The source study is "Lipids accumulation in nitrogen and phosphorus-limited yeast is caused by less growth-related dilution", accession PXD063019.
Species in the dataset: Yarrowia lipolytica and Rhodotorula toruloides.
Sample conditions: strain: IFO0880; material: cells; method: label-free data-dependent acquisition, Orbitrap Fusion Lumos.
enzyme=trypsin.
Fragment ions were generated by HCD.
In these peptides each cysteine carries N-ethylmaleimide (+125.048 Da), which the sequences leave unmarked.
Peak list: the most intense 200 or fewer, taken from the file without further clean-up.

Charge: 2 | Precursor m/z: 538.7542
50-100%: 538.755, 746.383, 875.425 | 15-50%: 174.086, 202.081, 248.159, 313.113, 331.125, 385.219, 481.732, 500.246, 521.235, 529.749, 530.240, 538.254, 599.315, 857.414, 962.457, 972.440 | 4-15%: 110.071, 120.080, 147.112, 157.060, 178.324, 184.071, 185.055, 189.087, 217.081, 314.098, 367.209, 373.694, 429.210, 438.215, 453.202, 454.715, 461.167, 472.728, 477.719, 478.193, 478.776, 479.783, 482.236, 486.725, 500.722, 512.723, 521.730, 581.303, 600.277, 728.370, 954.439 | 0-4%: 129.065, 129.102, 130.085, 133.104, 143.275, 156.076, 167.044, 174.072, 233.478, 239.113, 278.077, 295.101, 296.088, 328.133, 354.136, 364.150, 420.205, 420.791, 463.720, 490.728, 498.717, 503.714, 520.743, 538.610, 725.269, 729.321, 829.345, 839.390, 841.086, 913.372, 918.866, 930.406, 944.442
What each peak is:
110.071,H immonium
120.080,F immonium
129.102,y1-H2O
130.085,y1-NH3
147.112,y1
174.086,a2
184.071,b2-H2O
185.055,b2-NH3
189.087,int(SE-CO)
202.081,b2
217.081,int(SE)
239.113,int(HT)
248.159,y2
313.113,b3-H2O
314.098,b3-NH3
331.125,b3
364.150,int(SEF)
367.209,y3-H2O
373.694,y6²⁺
385.219,y3
429.210,y7-H2O²⁺
438.215,y7²⁺
461.167,b4-NH3
472.728,y8-H2O²⁺
478.193,b4
481.732,y8²⁺
482.236,y4-H2O
500.246,y4
529.749,precursor-H2O²⁺
530.240,precursor-NH3²⁺
538.755,precursor²⁺
581.303,y5-H2O
599.315,y5
728.370,y6-H2O
746.383,y6
829.345,b7
857.414,y7-H2O
875.425,y7
913.372,b8-NH3
944.442,y8-H2O
962.457,y8
Match: NSEFVDHTK
Conf.: very high, 99%
Modifications: none; Chemical formula: C46H69N13O17; Precursor mass error: +0.4 ppm; Bonds covered: 8 of 8; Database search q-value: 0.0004; Source protein: BY PROTMAP: gi|472580857|gb|EMS18624.1| Xaa-Pro dipeptidase [Rhodosporidium toruloides NP11] gi|647403497|emb|CDR49611.1| RHTO0S28e01640g1_1 [Rhodosporidium toruloides] (FGENESH: predicted gene_5.200, A0A0K3CAP4); Order not shown by the fragments: none